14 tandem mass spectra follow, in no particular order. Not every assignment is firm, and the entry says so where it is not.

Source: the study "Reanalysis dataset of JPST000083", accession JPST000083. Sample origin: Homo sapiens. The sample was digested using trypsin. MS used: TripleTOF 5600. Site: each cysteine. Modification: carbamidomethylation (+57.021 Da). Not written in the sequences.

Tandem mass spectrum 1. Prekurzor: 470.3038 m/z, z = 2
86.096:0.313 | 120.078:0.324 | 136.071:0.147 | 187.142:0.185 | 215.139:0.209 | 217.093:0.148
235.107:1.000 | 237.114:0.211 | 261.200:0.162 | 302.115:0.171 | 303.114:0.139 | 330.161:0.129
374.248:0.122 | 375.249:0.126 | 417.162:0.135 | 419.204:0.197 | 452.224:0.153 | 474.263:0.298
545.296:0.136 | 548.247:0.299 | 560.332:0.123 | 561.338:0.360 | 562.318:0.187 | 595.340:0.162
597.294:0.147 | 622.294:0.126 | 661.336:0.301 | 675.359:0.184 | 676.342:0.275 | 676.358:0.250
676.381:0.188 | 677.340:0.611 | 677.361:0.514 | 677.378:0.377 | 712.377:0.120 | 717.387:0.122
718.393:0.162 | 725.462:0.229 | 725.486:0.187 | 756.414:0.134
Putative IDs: no peptide assigned
Measured neutral mass: 938.593 Da

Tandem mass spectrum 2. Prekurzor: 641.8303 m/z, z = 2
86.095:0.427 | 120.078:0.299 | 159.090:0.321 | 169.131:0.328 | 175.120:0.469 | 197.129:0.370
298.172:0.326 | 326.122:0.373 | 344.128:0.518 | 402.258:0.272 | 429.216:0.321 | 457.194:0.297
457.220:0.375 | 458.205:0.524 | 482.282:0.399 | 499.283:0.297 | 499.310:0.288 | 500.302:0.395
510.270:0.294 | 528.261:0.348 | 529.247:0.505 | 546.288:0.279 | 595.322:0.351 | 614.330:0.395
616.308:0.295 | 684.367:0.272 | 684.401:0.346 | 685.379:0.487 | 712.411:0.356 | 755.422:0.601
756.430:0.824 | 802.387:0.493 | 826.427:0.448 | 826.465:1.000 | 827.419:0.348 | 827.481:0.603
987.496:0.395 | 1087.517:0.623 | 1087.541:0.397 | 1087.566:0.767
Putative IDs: unassigned
Measured neutral mass: 1281.646 Da

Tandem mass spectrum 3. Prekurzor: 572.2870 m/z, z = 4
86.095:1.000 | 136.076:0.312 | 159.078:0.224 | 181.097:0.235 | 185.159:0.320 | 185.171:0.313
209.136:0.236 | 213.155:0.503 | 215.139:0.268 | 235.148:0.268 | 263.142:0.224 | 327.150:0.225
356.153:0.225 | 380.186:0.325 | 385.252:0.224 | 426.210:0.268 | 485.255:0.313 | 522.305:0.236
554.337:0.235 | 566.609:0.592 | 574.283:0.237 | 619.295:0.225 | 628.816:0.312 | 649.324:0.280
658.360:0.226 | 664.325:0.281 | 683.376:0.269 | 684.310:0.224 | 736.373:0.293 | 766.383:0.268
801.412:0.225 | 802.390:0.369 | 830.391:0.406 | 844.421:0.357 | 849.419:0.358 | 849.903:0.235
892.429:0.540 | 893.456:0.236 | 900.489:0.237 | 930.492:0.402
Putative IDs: not identified
Measured neutral mass: 2285.119 Da

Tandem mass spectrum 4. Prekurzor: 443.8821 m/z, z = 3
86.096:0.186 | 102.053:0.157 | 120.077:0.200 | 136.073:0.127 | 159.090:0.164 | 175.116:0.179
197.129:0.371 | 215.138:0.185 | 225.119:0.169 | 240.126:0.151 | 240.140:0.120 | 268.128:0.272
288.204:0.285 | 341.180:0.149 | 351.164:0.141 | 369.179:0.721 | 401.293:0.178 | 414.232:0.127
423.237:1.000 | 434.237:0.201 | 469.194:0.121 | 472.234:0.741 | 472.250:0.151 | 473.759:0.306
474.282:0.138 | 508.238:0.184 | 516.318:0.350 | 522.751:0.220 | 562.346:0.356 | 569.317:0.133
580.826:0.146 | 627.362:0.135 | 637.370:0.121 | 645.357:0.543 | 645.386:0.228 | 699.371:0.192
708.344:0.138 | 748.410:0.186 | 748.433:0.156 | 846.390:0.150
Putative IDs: unassigned
Measured neutral mass: 1328.624 Da

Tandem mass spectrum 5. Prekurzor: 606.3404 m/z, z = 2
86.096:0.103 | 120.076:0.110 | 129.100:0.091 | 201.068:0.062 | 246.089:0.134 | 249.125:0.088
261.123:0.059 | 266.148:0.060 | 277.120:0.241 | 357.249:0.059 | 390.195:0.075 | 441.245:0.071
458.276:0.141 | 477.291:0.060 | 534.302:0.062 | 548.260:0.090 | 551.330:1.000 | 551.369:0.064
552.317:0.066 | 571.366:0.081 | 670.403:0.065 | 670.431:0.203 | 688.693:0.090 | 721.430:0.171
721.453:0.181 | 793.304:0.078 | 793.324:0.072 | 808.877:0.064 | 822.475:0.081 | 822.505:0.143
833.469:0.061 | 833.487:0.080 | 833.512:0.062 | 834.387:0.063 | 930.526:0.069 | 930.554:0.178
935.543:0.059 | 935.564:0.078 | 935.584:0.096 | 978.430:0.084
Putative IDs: not identified
Measured neutral mass: 1210.666 Da

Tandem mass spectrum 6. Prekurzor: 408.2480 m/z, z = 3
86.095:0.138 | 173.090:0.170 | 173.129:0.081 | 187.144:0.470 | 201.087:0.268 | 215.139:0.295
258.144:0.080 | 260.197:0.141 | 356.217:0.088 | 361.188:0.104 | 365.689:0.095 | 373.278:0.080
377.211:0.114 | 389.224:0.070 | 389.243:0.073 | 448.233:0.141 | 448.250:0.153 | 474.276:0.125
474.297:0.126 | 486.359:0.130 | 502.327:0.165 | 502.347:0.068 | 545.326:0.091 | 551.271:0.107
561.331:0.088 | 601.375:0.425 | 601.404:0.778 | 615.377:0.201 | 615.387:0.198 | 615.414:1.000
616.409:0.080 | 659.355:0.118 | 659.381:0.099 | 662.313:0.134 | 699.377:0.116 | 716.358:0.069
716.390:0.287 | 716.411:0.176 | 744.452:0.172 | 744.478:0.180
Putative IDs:
#1 TLLFKCSILK | 35%
Measured neutral mass: 1221.722 Da
Marked peaks: {"y2": 260.197, "y3": 373.278, "y3^2": 187.144, "y7^2": 448.250, "y9^2": 561.331, "b2": 215.139, "imm L/I": 86.095}

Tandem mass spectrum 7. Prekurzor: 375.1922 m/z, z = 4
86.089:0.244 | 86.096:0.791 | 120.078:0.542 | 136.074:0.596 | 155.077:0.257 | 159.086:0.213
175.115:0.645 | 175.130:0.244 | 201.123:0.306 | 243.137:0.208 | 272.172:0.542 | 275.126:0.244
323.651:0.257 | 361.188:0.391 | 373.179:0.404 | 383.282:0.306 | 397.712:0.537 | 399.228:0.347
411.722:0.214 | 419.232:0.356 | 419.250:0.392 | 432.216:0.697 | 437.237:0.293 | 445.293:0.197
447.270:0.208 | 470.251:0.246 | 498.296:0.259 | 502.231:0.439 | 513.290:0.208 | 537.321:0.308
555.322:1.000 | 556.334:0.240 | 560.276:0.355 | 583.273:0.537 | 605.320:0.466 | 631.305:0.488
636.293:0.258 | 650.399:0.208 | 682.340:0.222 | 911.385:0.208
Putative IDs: none found
Measured neutral mass: 1496.740 Da

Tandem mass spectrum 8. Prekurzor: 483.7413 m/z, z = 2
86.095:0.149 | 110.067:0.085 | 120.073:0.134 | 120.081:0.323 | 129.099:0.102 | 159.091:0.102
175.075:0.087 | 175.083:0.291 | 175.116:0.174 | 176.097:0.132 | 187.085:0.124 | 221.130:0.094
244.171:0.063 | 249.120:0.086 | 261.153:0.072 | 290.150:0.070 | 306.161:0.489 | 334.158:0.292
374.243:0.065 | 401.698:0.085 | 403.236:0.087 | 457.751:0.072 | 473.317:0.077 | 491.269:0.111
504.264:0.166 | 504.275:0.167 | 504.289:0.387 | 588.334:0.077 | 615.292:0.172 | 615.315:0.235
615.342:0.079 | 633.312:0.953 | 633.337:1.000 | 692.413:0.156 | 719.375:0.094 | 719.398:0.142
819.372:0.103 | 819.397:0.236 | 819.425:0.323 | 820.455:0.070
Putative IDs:
#1 FWETLDR | 95%
Mods: none; Molecular formula: C45H63N11O13; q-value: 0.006; Measured neutral mass: 965.468 Da; Residues the ladder does not order: none
Marked peaks: {"y1": 175.116, "y2": 290.150, "y3": 403.236, "y4": 504.275, "y5": 633.312, "y6": 819.397, "b2": 334.158, "y5-H2O": 615.315, "y6-NH3^2": 401.698, "a2": 306.161, "imm L/I": 86.095, "imm F": 120.081, "imm W": 159.091}

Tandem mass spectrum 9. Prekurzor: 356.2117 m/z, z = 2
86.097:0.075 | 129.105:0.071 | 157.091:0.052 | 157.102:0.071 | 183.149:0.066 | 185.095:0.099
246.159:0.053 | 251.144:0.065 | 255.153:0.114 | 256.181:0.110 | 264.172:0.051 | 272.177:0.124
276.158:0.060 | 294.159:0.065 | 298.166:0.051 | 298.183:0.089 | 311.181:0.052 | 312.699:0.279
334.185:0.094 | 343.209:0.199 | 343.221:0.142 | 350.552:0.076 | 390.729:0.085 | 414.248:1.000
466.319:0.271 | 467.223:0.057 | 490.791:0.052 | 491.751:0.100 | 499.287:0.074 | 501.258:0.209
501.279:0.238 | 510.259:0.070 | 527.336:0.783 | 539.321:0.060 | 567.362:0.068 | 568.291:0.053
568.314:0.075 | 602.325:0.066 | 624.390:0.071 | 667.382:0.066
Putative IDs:
#1 SPLAAPR | 85%
Mods: none; Molecular formula: C31H54N10O9; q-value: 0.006; Measured neutral mass: 710.409 Da; Residues the ladder does not order: P6-R7
Marked peaks: {"y2": 272.177, "y3": 343.209, "y4": 414.248, "y5": 527.336, "y5^2": 264.172, "y6": 624.390, "y6^2": 312.699, "b2": 185.095, "b3": 298.183, "a2": 157.102, "imm L/I": 86.097}

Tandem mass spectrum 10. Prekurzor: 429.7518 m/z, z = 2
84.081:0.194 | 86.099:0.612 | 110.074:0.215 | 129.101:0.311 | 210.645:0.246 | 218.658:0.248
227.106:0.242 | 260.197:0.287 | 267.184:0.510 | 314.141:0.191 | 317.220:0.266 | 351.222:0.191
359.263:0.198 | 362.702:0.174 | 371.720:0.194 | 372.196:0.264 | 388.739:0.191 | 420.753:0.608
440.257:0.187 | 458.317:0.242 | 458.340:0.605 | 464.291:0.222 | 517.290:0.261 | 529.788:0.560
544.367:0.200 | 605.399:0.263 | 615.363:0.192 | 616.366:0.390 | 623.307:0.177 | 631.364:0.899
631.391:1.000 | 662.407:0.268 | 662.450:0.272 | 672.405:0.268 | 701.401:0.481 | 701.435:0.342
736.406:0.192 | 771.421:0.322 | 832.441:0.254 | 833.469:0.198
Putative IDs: no peptide assigned
Measured neutral mass: 857.489 Da

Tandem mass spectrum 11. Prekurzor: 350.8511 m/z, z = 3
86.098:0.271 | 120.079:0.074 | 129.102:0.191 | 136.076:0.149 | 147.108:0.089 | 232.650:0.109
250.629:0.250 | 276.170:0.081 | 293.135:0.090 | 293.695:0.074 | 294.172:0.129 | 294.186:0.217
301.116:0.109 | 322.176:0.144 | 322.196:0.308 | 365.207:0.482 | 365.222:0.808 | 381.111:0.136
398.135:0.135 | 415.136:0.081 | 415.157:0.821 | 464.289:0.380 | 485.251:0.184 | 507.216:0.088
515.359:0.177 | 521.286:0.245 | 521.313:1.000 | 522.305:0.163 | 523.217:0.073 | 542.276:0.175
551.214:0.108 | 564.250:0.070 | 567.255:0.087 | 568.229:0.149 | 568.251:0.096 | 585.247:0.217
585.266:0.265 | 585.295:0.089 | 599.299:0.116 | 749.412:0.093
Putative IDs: none found
Measured neutral mass: 1049.531 Da

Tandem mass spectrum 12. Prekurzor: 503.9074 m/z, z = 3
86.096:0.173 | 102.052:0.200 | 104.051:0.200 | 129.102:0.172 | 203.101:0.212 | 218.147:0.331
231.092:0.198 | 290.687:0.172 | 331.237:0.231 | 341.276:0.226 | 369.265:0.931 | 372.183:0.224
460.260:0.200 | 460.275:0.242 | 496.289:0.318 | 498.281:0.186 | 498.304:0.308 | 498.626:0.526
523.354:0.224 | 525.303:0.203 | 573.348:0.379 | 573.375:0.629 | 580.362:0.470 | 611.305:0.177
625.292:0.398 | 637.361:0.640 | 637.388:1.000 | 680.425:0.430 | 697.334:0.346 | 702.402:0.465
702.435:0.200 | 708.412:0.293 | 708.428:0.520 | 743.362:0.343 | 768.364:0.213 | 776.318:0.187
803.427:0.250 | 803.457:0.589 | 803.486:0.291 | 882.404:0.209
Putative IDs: no peptide assigned
Measured neutral mass: 1508.700 Da

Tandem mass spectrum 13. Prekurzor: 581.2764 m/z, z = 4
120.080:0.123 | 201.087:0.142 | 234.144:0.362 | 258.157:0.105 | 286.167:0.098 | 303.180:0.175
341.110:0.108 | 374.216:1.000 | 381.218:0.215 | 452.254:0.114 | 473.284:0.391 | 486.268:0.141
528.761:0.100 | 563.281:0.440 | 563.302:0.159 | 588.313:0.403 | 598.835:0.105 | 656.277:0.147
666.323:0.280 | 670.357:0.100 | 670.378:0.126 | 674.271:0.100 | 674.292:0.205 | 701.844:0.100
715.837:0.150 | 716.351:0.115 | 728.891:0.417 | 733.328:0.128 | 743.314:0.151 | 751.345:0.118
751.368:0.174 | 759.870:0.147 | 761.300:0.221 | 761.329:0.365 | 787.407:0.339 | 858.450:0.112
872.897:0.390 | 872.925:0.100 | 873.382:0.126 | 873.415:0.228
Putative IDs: unassigned
Measured neutral mass: 2321.076 Da

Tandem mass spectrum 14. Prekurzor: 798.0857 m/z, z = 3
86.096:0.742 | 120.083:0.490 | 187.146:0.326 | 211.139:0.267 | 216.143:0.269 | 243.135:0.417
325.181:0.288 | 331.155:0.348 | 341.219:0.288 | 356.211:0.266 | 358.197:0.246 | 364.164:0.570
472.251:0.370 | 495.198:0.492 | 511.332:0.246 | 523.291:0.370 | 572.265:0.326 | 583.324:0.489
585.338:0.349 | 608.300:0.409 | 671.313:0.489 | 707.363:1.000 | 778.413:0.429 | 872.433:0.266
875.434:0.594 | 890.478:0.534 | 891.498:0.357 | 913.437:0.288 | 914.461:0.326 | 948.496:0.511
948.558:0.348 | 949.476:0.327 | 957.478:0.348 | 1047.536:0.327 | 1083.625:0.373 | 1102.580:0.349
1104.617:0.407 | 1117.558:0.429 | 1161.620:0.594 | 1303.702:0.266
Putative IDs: unassigned
Measured neutral mass: 2391.235 Da